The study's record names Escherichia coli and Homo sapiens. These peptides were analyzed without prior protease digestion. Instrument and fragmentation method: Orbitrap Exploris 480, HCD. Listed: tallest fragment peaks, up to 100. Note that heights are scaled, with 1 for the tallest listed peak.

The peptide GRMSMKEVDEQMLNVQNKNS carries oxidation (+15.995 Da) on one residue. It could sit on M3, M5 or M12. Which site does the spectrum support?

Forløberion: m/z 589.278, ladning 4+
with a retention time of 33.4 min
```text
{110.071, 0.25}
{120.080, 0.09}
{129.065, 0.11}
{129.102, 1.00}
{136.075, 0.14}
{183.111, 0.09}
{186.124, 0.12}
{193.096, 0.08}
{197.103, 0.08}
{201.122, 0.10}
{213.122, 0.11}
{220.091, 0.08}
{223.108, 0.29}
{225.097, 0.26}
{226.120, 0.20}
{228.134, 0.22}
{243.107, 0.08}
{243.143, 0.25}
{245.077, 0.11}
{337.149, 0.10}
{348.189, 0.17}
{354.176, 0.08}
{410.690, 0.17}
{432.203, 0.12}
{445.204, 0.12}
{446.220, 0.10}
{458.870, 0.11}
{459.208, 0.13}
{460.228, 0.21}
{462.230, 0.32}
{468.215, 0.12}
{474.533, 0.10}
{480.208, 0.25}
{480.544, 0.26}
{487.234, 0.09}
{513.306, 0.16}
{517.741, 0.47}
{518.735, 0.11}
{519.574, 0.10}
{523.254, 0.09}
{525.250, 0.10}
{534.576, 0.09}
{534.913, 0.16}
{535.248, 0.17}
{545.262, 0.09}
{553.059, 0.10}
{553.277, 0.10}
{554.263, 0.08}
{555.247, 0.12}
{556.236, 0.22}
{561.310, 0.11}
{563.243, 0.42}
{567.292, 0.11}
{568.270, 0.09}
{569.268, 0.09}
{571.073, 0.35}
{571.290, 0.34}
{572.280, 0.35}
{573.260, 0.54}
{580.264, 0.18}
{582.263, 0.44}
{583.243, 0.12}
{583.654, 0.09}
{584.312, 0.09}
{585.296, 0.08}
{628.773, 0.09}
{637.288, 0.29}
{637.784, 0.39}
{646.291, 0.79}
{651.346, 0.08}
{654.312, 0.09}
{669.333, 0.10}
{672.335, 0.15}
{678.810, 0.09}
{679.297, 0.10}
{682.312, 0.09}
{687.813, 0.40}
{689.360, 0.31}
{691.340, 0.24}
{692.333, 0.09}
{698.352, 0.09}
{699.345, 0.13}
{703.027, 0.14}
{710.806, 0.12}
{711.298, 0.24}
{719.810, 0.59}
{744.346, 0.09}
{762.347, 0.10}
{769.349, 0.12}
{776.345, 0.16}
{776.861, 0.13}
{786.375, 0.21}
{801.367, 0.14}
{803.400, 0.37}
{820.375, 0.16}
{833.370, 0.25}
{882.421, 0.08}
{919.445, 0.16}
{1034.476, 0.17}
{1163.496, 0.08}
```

With the modification at M12, the peptide reads GRMSMKEVDEQM[Oxidation]LNVQNKNS. The observation of b9++ at 517.741, b10++ at 582.263 and b11++ at 646.291 is consistent with M12 and inconsistent with M5. The signal assigned to b9++ at 517.741, b10++ at 582.263 and b11++ at 646.291 is compatible with M12 and not with M3.

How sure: confident
Labelled peaks: 220.091 (y2), 348.189 (y3), 462.230 (y4), 689.360 (y6), 803.400 (y7), 432.203 (b4), 563.243 (b5), 691.340 (b6), 820.375 (b7), 410.690 (b7++), 919.445 (b8), 460.228 (b8++), 1034.476 (b9), 517.741 (b9++), 582.263 (b10++), 646.291 (b11++), 719.810 (b12++), 480.208 (b12+++), 776.345 (b13++), 833.370 (b14++), 445.204 (y4-NH3), 223.108 (y4-NH3++), 572.280 (y5-H2O), 573.260 (y5-NH3), 672.335 (y6-NH3), 786.375 (y7-NH3), 523.254 (y9-H2O++), 197.103 (b2-NH3), 637.288 (b11-H2O++), 637.784 (b11-NH3++), 710.806 (b12-H2O++), 711.298 (b12-NH3++), 535.248 (a5), 228.134 (internal-LN), 243.107 (internal-QN), 243.143 (internal-NK), 245.077 (internal-DE), 480.544 (b12+++ 13C)